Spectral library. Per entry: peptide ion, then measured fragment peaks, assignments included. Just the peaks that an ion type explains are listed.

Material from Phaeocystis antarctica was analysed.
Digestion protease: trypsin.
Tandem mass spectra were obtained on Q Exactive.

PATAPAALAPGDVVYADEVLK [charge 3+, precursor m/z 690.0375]
147.112  27 (y_1)
155.081  19 (internal PG)
169.097  25 (b_2)
201.123  16 (internal EV-CO)
229.118  14 (internal EV)
240.133  33 (internal APA)
245.076  16 (internal DE)
252.134  22 (b_3-H2O)
270.108  100 (internal PGD)
311.171  15 (internal APAA)
323.170  23 (b_4-H2O)
341.181  68 (b_4)
353.218  21 (internal PAAL)
369.176  38 (internal PGDV)
424.255  26 (internal PAALA)
468.246  17 (internal PGDVV)
479.177  14 (internal YADE)
509.267  20 (b_6)
562.296  28 (b_7-H2O)
580.308  81 (b_7)
603.330  15 (y_5)
652.837  16 (y_12^2+)
674.374  28 (y_6)
693.393  20 (b_8)
746.412  15 (b_9-H2O)
764.427  31 (b_9)
837.432  70 (y_7)
936.505  39 (y_8)
1033.533  17 (b_12)
1207.623  25 (y_11)
1304.669  37 (y_12)
Estimated confidence: secure

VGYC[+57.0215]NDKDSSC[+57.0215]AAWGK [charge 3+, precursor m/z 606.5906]
129.102  59 (a_2)
130.086  16 (y_1-NH3)
133.043  30 (C(cam) immonium)
136.075  96 (Y immonium)
147.113  24 (y_1)
157.097  20 (b_2)
159.091  39 (W immonium)
204.134  60 (y_2)
390.212  52 (y_3)
461.251  25 (y_4)
741.299  15 (y_13-NH3^2+)
749.805  19 (y_13^2+)
750.301  21 (y_13^2+ isotope)
859.843  21 (y_15^2+)
860.344  31 (y_15^2+ isotope)
866.368  100 (y_8)
981.401  23 (y_9)
Estimated confidence: secure

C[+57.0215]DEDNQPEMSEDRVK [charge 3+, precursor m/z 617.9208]
129.102  47 (y_1-H2O)
130.086  17 (y_1-NH3)
133.043  34 (a_1)
147.112  18 (y_1)
199.108  42 (internal PE-CO)
227.102  57 (internal PE)
276.064  54 (b_2)
358.136  22 (internal DNQ)
402.281  26 (y_3)
405.108  25 (b_3)
517.312  32 (y_4)
520.135  27 (b_4)
545.761  55 (y_9^2+)
601.283  10 (y_10-NH3^2+)
634.177  24 (b_5)
646.352  19 (y_5)
733.383  95 (y_6)
745.213  31 (b_6-NH3)
762.228  28 (b_6)
864.424  91 (y_7)
993.470  40 (y_8)
1072.495  9 (y_9-H2O)
1073.502  9 (y_9-NH3)
1090.516  100 (y_9)
Estimated confidence: secure

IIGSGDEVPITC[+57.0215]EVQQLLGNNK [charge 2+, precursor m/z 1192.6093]
183.148  4 (internal PI-CO)
199.180  12 (a_2)
211.144  3 (internal PI)
261.156  4 (y_2)
312.189  3 (internal PIT)
317.109  7 (internal GSGD)
432.219  19 (y_4)
545.305  14 (y_5)
601.265  6 (internal PITC[+57.0215]E)
658.388  13 (y_6)
672.324  6 (b_7)
753.380  5 (b_8-H2O)
771.401  8 (b_8)
914.490  5 (y_8)
1013.576  6 (y_9)
1302.641  6 (y_11)
1403.699  16 (y_12)
1516.800  6 (y_13)
1596.827  19 (y_14-NH3)
1613.821  100 (y_14)
1712.883  5 (y_15)
Estimated confidence: secure